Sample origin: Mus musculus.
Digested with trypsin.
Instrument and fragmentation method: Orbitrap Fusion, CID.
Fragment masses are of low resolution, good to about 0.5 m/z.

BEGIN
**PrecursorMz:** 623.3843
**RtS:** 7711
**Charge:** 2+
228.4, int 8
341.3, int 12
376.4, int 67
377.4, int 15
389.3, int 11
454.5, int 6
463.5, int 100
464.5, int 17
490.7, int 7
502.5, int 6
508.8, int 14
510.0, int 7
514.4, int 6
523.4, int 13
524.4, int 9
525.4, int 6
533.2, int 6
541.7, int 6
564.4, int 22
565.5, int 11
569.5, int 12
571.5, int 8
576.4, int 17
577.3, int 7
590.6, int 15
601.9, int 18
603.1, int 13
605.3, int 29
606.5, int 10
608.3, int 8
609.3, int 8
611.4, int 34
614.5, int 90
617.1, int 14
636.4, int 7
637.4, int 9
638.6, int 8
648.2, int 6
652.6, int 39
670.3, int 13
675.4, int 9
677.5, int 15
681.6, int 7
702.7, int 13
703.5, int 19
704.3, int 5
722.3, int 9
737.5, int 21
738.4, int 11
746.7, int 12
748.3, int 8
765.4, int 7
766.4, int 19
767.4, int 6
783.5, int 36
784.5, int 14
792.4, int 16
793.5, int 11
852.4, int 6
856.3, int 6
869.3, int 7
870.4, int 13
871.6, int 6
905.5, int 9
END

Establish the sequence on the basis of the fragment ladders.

At charge 2+, a precursor m/z of 623.3843 gives a neutral mass of 1244.754 Da.

The y-ion series, read from the C-terminus, with a start of 19.018 (water plus a proton):
y1 376.4: +357.4 = K(+229.16)
y2 463.5: +87.1 = S
y3 576.4: +112.9 = L/I
y4 677.5: +101.1 = T
y5 792.4: +114.9 = D
y6 905.5: +113.1 = L/I
Remaining mass between the last y ion and MH+: 340.3 = a gap (residues unknown)

b series, read from the N-terminus, beginning at a proton (1.007):
b? 341.3: +340.3 = a gap (residues unknown)
b? 454.5: +113.2 = L/I
b? 569.5: +115.0 = D
b? 670.3: +100.8 = T
b? 783.5: +113.2 = L/I
b? 870.4: +86.9 = S
How far from the last b ion to MH+ minus water? 357.4 = K(+229.16)

Combined: [340.3 Da]LDTLSK[TMT6plex]. These steps give only the mass of each gap. Read L as L or I.

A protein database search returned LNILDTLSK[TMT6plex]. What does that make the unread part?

LNI weighs 340.211, for the gap of 340.3.
Peptide mass: 1244.754 Da (calculated).

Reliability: very high, 99%
Identified fragments:
ion	m/z
b3	341.3
y1	376.4
y1 13C	377.4
b4	454.5
y2	463.5
y2 13C	464.5
b5	569.5
y3	576.4
y3 13C	577.3
p-H2O(2+)	614.5
b6	670.3
y4	677.5
b7-H2O	765.4
b7-NH3	766.4
b7-NH3 13C	767.4
b7	783.5
b7 13C	784.5
y5	792.4
b8-H2O	852.4
b8	870.4
b8 13C	871.6
y6	905.5